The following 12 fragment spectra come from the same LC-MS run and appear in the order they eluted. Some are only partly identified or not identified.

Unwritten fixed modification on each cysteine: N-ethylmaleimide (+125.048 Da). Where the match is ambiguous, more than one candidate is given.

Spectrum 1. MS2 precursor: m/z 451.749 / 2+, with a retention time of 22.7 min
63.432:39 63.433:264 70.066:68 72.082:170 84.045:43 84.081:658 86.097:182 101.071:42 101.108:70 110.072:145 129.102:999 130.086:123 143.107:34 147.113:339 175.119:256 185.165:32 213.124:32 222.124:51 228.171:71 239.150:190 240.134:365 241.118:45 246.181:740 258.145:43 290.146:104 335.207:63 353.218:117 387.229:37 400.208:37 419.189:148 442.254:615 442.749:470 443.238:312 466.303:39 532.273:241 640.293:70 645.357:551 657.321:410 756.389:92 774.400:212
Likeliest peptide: KEGGLGDVK
Estimated probability: 99%
Alternative assignments: none found
Ion assignments:
ion	m/z
y1	147.113
y2	246.181
y7	645.357
y8	774.400
b2	258.145
b7	657.321
b8	756.389
y1-H2O	129.102
y1-NH3	130.086
y2-H2O	228.171
b2-H2O	240.134
b2-NH3	241.118
b7-NH3	640.293
a1	101.108
precursor-H2O(2+)	442.749
precursor-NH3(2+)	443.238
imm V	72.082
imm E-H2O	84.045
imm K-NH3	84.081
imm L/I	86.097

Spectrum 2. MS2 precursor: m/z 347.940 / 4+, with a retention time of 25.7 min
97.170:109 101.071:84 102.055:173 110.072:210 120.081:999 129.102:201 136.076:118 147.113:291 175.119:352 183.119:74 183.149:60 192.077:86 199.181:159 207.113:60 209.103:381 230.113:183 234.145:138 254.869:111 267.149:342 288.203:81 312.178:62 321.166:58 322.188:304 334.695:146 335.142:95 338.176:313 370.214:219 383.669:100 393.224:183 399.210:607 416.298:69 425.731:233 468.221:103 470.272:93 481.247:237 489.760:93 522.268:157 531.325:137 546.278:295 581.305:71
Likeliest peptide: AHIAEQAHDKLR
Estimated probability: 99%
Alternative assignments: none found
Ion assignments:
ion	m/z
y1	175.119
y2	288.203
y3	416.298
y4	531.325
y5(2+)	334.695
y6(2+)	370.214
b2	209.103
b3	322.188
b4	393.224
b5	522.268
y7-NH3(2+)	425.731
y8-H2O(2+)	489.760
imm Q	101.071
imm E	102.055
imm H	110.072

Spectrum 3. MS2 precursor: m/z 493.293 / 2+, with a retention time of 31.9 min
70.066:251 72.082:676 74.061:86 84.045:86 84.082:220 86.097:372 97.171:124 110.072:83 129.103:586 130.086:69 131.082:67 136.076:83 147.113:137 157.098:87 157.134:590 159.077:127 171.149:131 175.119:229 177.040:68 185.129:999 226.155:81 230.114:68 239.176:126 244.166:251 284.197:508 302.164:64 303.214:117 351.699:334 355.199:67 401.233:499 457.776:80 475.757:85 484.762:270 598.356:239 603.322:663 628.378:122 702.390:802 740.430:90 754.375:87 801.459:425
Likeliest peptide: ALVVGENKR
Estimated probability: 99%
Alternative assignments: none found
Ion assignments:
ion	m/z
y1	175.119
y2	303.214
y5	603.322
y5(2+)	302.164
y6	702.390
y6(2+)	351.699
y7	801.459
y7(2+)	401.233
y8(2+)	457.776
b2	185.129
b3	284.197
a2	157.134
internal-VG-CO	129.103
internal-VG	157.098
imm V	72.082
imm E-H2O	84.045
imm K-NH3	84.082
imm L/I	86.097

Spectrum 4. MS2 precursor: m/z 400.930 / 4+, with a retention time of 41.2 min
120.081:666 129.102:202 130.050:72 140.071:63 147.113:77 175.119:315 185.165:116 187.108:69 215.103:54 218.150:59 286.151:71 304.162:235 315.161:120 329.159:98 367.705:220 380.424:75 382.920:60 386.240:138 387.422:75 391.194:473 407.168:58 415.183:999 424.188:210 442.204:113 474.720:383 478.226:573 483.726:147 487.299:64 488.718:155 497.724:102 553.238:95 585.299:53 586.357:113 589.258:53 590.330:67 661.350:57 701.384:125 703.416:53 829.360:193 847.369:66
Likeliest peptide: ETGHLHGDFESSER
Estimated probability: 90%
Alternative assignments: none found
Ion assignments:
ion	m/z
y1	175.119
y2	304.162
y3	391.194
y4	478.226
b8	847.369
b8(2+)	424.188
b9(2+)	497.724
y2-H2O	286.151
y5-H2O	589.258
b4-H2O	407.168
b6-H2O(2+)	329.159
b8-H2O	829.360
b8-H2O(2+)	415.183
b9-H2O(2+)	488.718
b10-H2O(2+)	553.238
imm F	120.081

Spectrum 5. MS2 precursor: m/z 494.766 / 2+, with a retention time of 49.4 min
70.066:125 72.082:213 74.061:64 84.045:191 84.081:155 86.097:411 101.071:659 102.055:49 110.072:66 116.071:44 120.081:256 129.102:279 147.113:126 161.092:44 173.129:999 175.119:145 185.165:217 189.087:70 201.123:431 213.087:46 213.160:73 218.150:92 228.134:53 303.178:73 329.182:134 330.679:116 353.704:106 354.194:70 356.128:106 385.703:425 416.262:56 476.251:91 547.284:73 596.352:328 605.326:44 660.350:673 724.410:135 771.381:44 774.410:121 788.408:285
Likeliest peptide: TVQPM(+15.99)LQR
Estimated probability: 99%
Alternative assignments: none found
Ion assignments:
ion	m/z
y1	175.119
y2	303.178
y3	416.262
y5	660.350
y5(2+)	330.679
y6	788.408
b2	201.123
b3	329.182
y5-CH4SO	596.352
y6-CH4SO	724.410
y6-NH3	771.381
a1	74.061
a2	173.129
internal-VQ	228.134
imm P	70.066
imm V	72.082
imm Q-NH3	84.045
imm L/I	86.097
imm Q	101.071

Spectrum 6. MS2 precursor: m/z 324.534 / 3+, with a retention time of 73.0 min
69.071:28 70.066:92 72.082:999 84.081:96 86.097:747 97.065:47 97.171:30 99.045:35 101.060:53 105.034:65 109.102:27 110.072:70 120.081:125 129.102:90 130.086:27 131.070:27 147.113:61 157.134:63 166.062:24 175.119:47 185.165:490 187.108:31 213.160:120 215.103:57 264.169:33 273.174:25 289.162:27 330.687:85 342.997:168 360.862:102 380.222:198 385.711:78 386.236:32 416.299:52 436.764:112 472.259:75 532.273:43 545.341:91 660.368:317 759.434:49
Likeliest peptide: VLVDELRK
Estimated probability: 99%
Alternative assignments: none found
Ion assignments:
ion	m/z
y1	147.113
y3	416.299
y4	545.341
y4(2+)	273.174
y5	660.368
y5(2+)	330.687
y6	759.434
y6(2+)	380.222
y7(2+)	436.764
b2	213.160
y1-H2O	129.102
y1-NH3	130.086
y4-H2O(2+)	264.169
a2	185.165
internal-VD-CO	187.108
internal-VD	215.103
imm V	72.082
imm K-NH3	84.081
imm L/I	86.097

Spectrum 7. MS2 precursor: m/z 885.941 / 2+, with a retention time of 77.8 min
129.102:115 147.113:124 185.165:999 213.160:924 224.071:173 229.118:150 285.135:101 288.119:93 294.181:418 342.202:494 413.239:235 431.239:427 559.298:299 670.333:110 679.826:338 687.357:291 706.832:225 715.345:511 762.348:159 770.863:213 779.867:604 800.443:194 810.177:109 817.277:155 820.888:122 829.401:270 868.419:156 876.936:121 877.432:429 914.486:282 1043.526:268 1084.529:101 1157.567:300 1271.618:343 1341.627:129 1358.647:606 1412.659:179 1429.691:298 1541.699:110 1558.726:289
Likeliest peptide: IVEASNNENLQQHFK
Estimated probability: 99%
Alternative assignments: none found
Ion assignments:
ion	m/z
y1	147.113
y2	294.181
y3	431.239
y4	559.298
y5	687.357
y6	800.443
y7	914.486
y8	1043.526
y9	1157.567
y10	1271.618
y11	1358.647
y11(2+)	679.826
y12	1429.691
y12(2+)	715.345
y13	1558.726
y13(2+)	779.867
y14(2+)	829.401
b2	213.160
b3	342.202
b4	413.239
b10	1084.529
y1-H2O	129.102
y5-NH3	670.333
y11-NH3	1341.627
y12-NH3	1412.659
y12-NH3(2+)	706.832
y13-NH3	1541.699
y13-H2O(2+)	770.863
y14-NH3(2+)	820.888
a2	185.165
precursor-H2O(2+)	876.936
precursor-NH3(2+)	877.432
internal-VE	229.118
internal-HF	285.135
internal-EAS	288.119

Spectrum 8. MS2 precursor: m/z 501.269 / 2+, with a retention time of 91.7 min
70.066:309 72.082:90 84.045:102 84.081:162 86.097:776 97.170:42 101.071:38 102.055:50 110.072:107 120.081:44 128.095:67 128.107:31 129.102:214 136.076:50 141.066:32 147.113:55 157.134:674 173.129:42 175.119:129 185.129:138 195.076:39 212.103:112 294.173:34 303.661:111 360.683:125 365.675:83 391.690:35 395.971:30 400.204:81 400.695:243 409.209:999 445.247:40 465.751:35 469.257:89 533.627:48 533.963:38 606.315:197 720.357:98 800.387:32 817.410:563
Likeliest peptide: AIPNHFFR
Estimated probability: 99%
Alternative assignments: none found
Ion assignments:
ion	m/z
y1	175.119
y3	469.257
y4	606.315
y4(2+)	303.661
y5	720.357
y5(2+)	360.683
y6	817.410
y6(2+)	409.209
y7(2+)	465.751
b2	185.129
y6-NH3	800.387
y6-NH3(2+)	400.695
a2	157.134
internal-PN	212.103
imm P	70.066
imm L/I	86.097
imm H	110.072
imm F	120.081

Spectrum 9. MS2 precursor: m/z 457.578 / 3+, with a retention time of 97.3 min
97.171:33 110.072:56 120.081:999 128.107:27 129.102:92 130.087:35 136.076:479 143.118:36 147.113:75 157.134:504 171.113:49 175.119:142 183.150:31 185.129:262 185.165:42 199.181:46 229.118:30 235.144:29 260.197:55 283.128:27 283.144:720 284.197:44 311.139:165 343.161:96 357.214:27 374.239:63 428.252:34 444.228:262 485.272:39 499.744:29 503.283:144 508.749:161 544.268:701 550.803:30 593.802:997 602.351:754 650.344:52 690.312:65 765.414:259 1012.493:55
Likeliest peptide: ALVAEWRPTGDR
Estimated probability: 99%
Alternative assignments: none found
Ion assignments:
ion	m/z
y1	175.119
y7(2+)	444.228
y8(2+)	508.749
y9(2+)	544.268
y10(2+)	593.802
y11(2+)	650.344
b2	185.129
b3	284.197
y8-H2O(2+)	499.744
a2	157.134
internal-VA-CO	143.118
internal-VA	171.113

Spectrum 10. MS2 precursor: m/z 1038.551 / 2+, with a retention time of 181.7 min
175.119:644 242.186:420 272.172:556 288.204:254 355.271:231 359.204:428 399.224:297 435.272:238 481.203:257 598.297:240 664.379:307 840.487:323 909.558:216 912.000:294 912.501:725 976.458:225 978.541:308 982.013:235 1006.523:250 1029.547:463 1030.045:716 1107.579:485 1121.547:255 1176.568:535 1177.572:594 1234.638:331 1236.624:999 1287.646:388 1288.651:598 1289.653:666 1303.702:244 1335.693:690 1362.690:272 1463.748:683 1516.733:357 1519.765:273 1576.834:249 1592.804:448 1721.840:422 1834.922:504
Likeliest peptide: LKLEEQVEENSLTQFLR
Estimated probability: 99%
Alternative assignments: none found
Ion assignments:
ion	m/z
y1	175.119
y2	288.204
y3	435.272
y5	664.379
y8	978.541
y9	1107.579
y10	1236.624
y11	1335.693
y12	1463.748
y13	1592.804
y14	1721.840
y15	1834.922
y16(2+)	982.013
b2	242.186
b3	355.271
b7	840.487
b10-NH3(2+)	598.297
precursor-H2O(2+)	1029.547
precursor-NH3(2+)	1030.045

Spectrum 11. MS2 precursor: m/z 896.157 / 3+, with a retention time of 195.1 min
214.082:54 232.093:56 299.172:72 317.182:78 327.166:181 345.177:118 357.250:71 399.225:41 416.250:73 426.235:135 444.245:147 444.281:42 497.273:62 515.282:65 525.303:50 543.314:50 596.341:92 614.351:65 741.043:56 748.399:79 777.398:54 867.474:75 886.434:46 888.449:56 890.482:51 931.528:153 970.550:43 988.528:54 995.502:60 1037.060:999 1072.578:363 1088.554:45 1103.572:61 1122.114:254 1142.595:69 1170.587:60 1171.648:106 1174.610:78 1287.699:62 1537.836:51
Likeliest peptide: SGSIVVAPPAGAAAHLIAGDGPGIYSPLK
Estimated probability: 90%
Alternative assignments: none found
Ion assignments:
ion	m/z
y3	357.250
y4	444.281
y9	931.528
y11	1103.572
y12	1174.610
y13	1287.699
y15	1537.836
y21(2+)	988.528
y22(2+)	1037.060
y23(2+)	1072.578
y25(2+)	1171.648
b3	232.093
b4	345.177
b5	444.245
b6	543.314
b7	614.351
b3-H2O	214.082
b4-H2O	327.166
b5-H2O	426.235
b6-H2O	525.303
b7-H2O	596.341
a4	317.182
a5	416.250
precursor-NH3(3+)	890.482

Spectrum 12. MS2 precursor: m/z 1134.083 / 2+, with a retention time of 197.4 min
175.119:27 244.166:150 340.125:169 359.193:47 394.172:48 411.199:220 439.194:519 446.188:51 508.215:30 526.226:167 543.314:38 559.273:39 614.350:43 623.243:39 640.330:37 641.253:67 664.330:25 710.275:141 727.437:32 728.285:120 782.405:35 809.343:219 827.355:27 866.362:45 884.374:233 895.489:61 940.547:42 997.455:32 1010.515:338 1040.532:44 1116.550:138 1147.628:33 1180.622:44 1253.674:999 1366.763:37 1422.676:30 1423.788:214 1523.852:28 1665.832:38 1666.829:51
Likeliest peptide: ANGNVSDSVGIPSEGGVIAAIDPK
Estimated probability: 80%
Alternative assignments: NAGNVSDSVGIPSEGGVIAAIDPK [10%]
Ion assignments for the leading candidate:
ion	m/z
y2	244.166
y3	359.193
y5	543.314
y6	614.350
y7	727.437
y10	940.547
y13	1253.674
y14	1366.763
y15	1423.788
b4-NH3	340.125
b5-NH3	439.194
b6-NH3	526.226
b7-NH3	641.253
b8-NH3	728.285
b9-NH3	827.355
b10-NH3	884.374
b11-NH3	997.455

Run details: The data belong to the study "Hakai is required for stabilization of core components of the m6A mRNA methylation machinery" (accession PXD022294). Source species: Drosophila melanogaster. Conditions of this sample: strain: S2R+; material: cells; genotype: control knockdown (lacZ dsRNA). Proteolytic enzyme: trypsin. Tandem mass spectra were obtained on Q Exactive Plus by means of HCD fragmentation.